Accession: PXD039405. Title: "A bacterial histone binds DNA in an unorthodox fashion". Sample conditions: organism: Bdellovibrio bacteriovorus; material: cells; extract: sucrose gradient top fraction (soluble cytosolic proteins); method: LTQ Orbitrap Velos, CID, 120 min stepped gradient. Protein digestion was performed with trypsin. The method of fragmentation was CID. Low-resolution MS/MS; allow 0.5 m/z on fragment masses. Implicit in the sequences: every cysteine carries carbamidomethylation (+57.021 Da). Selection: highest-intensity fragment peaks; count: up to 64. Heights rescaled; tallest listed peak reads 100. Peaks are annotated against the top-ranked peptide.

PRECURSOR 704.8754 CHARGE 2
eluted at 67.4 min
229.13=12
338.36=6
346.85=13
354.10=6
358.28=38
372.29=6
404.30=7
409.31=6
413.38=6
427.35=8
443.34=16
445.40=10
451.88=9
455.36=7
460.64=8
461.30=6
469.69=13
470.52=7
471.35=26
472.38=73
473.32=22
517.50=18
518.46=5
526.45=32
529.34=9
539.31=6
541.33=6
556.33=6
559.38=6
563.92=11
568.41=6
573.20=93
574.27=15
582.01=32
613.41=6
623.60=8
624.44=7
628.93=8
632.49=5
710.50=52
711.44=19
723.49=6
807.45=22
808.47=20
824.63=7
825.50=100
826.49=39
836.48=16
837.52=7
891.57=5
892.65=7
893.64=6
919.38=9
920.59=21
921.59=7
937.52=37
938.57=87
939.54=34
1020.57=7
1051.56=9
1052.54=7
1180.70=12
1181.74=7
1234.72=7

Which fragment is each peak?
472.38: y4
710.50: y6 +HT
825.50: y7 +D
413.38: y7++
938.57: y8 +I
1051.56: y9 +I
526.45: y9++
1180.70: y10 +E
229.13: b2 +VE
358.28: b3 +E
471.35: b4 +I
836.48: b7 +IDH
937.52: b8 +T
1234.72: b11 +PTV
455.36: y4-NH3
346.85: y6-H2O++
807.45: y7-H2O
404.30: y7-H2O++
920.59: y8-H2O
517.50: y9-H2O++
582.01: y10-H2O++
443.34: a4
469.69: y8++ or b8++
473.32: y4 iso1
711.44: y6 iso1
826.49: y7 iso1
837.52: b7 iso1
939.54: y8 iso1
1052.54: y9 iso1
1181.74: y10 iso1

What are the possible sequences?
VEEIIDHTPTVR
How sure: 0.99

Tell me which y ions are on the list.
y4, y6, y7, y8, y9 and y10.

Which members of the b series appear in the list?
b2, b3, b4, b7, b8 and b11.

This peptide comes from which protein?
Phenol 2-monooxygenase (B9G79_07045, A0A1Z3N7A6, Bdellovibrio bacteriovorus), residues 12 to 23.

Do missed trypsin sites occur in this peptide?
It has none.